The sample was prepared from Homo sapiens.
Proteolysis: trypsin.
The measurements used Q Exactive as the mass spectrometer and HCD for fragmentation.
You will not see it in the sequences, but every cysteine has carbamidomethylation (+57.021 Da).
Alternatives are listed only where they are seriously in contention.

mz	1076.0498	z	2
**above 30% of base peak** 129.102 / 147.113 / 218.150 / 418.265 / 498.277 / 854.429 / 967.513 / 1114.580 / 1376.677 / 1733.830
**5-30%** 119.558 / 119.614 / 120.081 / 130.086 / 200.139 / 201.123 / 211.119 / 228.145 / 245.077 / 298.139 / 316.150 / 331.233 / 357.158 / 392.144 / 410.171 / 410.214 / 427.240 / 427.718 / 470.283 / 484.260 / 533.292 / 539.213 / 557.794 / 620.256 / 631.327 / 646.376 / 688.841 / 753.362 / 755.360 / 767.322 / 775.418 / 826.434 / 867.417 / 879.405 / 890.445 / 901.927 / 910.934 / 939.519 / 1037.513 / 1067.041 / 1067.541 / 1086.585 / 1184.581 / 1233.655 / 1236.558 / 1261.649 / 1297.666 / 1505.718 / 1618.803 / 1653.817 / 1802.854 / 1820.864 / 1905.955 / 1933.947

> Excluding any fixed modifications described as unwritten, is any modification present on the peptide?
No, none.

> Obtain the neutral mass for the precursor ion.
2150.085 Da, i.e. (m/z − 1.00728) × 2.

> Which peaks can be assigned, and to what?
F immonium at 120.081, y1-H2O at 129.102, y1-NH3 at 130.086, y1 at 147.113, y2-H2O at 200.139, y2-NH3 at 201.123, b2-NH3 at 211.119, y2 at 218.150, b2 at 228.145, internal DE at 245.077, internal LDS-H2O at 298.139, internal LDS at 316.150, y3 at 331.233, internal PCV at 357.158, internal FDE at 392.144, internal FFD at 410.171, b4-NH3 at 410.214, y4 at 418.265, b4 at 427.240, a5 at 470.283, b9²⁺ at 484.260, b5 at 498.277, y5 at 533.292, internal FFDE at 539.213, b10²⁺ at 557.794, b11²⁺ at 631.327, y6 at 646.376, b12²⁺ at 688.841, b13²⁺ at 753.362, b7 at 755.360, y7 at 775.418, a8 at 826.434, b8 at 854.429, b15²⁺ at 867.417, y8 at 890.445, b16-H2O²⁺ at 901.927, b16²⁺ at 910.934, a9 at 939.519, b9 at 967.513, y9 at 1037.513, parent-H2O²⁺ at 1067.041, parent-NH3²⁺ at 1067.541, a10 at 1086.585, b10 at 1114.580, y10 at 1184.581, a11 at 1233.655, b11 at 1261.649, y11 at 1297.666, b12 at 1376.677, b13 at 1505.718, b14 at 1618.803, y14 at 1653.817, b15 at 1733.830, b16-H2O at 1802.854, b16 at 1820.864, a17 at 1905.955, b17 at 1933.947

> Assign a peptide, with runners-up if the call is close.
{"ARQAAPCVLFFDELDSIAK": "99%"}